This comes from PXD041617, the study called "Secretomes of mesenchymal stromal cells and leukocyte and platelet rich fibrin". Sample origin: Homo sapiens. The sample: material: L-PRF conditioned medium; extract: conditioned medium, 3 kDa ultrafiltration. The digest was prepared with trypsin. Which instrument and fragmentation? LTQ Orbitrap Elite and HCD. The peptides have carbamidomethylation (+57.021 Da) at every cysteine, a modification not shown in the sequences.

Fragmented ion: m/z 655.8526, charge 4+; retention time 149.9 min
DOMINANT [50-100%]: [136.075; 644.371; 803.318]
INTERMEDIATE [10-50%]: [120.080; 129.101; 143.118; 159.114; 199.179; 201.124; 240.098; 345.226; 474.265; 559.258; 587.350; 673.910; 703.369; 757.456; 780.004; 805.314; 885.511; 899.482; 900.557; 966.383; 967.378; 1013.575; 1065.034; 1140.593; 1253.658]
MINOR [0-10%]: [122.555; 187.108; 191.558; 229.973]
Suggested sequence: GSQAFLVSIYNEQGIQQIGLELGR
Assignment confidence: probable
Molecular formula: C116H186N32O37; Precursor error: +6.0 ppm; Share of listed intensity explained: 56%; Cleavages seen: 8 of 23; Protein: Collagen alpha-1(V) chain (COL5A1, P20908); Location: 111-134; Taxon: Homo sapiens; Neutral mass: 2619.381 Da; Order not shown by the fragments: G1-V7, S8-I15, L22-R24
Fragment assignments: y3 = 345.23, y4 = 474.27, y5 = 587.35, y6 = 644.37, y7 = 757.46, y8 = 885.51, y9 = 1013.58, b7 = 703.37, VS-CO internal = 159.11, VS internal = 187.11, SI internal = 201.12, F immonium = 120.08, Y immonium = 136.08